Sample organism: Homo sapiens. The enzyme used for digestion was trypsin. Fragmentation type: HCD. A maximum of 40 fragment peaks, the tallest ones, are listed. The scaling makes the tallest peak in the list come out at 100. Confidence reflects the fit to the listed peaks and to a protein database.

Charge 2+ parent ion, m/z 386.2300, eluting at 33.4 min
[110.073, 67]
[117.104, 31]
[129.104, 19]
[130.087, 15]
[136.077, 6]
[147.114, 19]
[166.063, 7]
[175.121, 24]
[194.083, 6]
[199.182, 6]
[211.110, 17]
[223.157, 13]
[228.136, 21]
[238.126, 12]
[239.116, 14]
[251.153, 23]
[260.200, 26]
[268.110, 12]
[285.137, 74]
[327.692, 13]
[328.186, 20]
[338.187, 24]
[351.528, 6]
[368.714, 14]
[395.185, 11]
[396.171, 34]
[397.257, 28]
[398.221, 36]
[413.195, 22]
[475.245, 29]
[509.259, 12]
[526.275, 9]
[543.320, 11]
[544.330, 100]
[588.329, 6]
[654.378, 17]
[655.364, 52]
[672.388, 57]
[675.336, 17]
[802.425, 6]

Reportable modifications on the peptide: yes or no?
Nope.

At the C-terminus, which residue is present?
The residue is lysine (K).

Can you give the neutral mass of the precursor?
Using (m/z − 1.00728) × 2, the mass is 770.445 Da.

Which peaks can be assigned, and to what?
544.33: y4, 285.14: int(FH), 110.07: Imm-H, 672.39: y5, 655.36: y5-NH3, 398.22: int(FHL), 397.26: y3, 260.20: y2, 251.15: int(HL), 413.20: int(QFH), 228.14: b2, 328.19: y5-NH3²⁺, 129.10: y1-H2O, 147.11: y1, 211.11: b2-NH3, 130.09: y1-NH3, 223.16: int(HL-CO)

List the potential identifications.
{"VQFHLK": "highly likely, 90%"}

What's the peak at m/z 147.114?
The signal at m/z 147.114 is annotated y1: the last residue (K), charge 1+.

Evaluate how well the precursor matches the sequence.
Theory gives m/z 386.2292; the error is then +2.0 ppm.